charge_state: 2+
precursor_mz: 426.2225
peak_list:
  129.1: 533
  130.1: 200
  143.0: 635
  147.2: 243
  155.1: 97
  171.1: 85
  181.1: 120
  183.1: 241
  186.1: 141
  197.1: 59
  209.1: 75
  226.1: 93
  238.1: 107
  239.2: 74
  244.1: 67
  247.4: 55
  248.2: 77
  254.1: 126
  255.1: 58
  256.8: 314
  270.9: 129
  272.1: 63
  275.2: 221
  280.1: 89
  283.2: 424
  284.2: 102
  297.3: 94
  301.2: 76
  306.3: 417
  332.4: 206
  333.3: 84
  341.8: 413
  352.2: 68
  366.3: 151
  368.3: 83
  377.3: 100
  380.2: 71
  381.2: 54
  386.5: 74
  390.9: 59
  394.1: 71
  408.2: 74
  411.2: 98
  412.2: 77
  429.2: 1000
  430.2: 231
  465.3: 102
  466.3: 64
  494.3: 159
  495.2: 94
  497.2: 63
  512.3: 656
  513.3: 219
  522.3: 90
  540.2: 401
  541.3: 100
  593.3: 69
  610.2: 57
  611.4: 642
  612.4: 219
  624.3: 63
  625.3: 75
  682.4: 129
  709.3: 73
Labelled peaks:
y4: 429.2
y5-H3PO4: 512.3
y6-H3PO4: 611.4
b2: 143.0
y1-H2O: 129.1
y7-H3PO4++: 341.8
y5-H3PO4++: 256.8
y1: 147.2
y4 isotope: 430.2
y2: 275.2
y6-H3PO4 isotope: 612.4
y5-H3PO4 isotope: 513.3
y3: 332.4
y7-H3PO4: 682.4
precursor-H3PO4++: 377.3
y6: 709.3
y5-NH3: 593.3
y7++: 390.9
y5: 610.2
Peptide candidates: {"AAVT[Phospho]PGKK": "99%"}
Modifications: phosphorylation on T4
Bonds covered: 7 of 7
Source protein: Nucleolin (Ncl, P09405)
Position in protein: 81-88
Taxon: Mus musculus
Neutral mass: 850.430 Da

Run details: Derived from Mus musculus. Conditions of this sample: material: endothelial cells; extract: phosphopeptide enrichment, Fe-NTA. Run on Orbitrap Fusion Lumos. Low-resolution MS/MS; allow 0.5 m/z on fragment masses.